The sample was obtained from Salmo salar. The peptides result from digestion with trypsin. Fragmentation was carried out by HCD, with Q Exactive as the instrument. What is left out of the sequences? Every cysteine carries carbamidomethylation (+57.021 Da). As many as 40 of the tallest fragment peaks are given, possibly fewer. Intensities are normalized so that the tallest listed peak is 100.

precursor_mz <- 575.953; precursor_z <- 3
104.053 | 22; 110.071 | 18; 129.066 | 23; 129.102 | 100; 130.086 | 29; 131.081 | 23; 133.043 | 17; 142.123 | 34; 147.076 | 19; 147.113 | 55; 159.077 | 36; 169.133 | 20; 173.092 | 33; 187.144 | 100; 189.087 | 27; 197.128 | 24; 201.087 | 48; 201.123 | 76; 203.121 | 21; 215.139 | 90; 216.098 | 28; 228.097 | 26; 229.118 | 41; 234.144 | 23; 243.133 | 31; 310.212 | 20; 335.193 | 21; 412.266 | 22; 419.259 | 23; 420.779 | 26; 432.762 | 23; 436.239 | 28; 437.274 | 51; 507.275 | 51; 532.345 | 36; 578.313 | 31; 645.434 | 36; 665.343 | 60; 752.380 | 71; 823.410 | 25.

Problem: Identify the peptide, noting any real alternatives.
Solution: LTLESQGSSASSAATTSK, probability 99%

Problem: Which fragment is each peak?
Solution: 129.102 (y1-18), 130.086 (y1-17), 131.081 (SA-28 internal), 147.113 (y1), 159.077 (SA internal), 173.092 (AT internal), 187.144 (a2), 189.087 (TS internal), 197.128 (b2-18), 215.139 (b2), 216.098 (SQ internal), 234.144 (y2), 243.133 (LE internal), 310.212 (b3-18), 335.193 (y3), 436.239 (y4), 507.275 (y5), 578.313 (y6), 665.343 (y7), 752.380 (y8), 823.410 (y9)

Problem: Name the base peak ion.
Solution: m/z 187.144 is a2: the first 2 residues (LT), charge 1+, minus CO.

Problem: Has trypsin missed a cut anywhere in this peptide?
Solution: None were missed.

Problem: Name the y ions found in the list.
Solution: y1, y2, y3, y4, y5, y6, y7, y8 and y9.

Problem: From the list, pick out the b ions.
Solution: b2.